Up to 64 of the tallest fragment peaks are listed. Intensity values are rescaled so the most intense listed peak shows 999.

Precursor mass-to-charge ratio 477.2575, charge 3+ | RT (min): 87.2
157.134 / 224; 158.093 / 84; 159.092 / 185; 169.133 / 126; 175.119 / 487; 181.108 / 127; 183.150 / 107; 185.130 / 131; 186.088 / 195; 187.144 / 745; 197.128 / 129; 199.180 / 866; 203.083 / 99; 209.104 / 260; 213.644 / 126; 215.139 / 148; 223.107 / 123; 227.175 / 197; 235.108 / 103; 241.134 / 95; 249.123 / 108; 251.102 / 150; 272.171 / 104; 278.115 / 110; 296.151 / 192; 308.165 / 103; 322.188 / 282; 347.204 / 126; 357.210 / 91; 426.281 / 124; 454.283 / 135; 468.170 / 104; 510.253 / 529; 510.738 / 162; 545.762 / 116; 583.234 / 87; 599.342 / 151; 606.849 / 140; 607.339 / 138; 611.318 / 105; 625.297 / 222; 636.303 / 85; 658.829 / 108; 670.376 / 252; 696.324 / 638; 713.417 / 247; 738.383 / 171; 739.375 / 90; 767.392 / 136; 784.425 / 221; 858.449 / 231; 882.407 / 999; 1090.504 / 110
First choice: LLLAHWADYTAR
Confidence: 0.99
Modifications: none | Molecular formula: C67H100N18O17 | Error: -0.5 ppm | Matched intensity: 40% | Cleavages seen: 8 of 11 | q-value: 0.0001 | Protein match: GCN5-related N-acetyltransferase (Rmet_2776, Q1LJM7) | Order taken from the database: A4-H5, D8-Y9, T10-A11
Fragment annotation:
ion	m/z
y1	175.119
y3	347.204
y5	625.297
y6	696.324
y7	882.407
y9	1090.504
y9²⁺	545.762
y11²⁺	658.829
b2	227.175
y1-NH3	158.093
a2	199.180
int(LAH)	322.188
Imm-W	159.092

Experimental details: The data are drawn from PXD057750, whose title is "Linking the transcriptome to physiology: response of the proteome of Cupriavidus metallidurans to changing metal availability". Sample organism: Cupriavidus metallidurans CH34. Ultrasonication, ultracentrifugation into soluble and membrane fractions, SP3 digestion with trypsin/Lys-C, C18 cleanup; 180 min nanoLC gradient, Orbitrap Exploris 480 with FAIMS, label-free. Experimental condition: medium: Tris-buffered mineral salt medium with sodium gluconate. enzyme=trypsin. How were the spectra acquired? On Orbitrap Exploris 480, using HCD.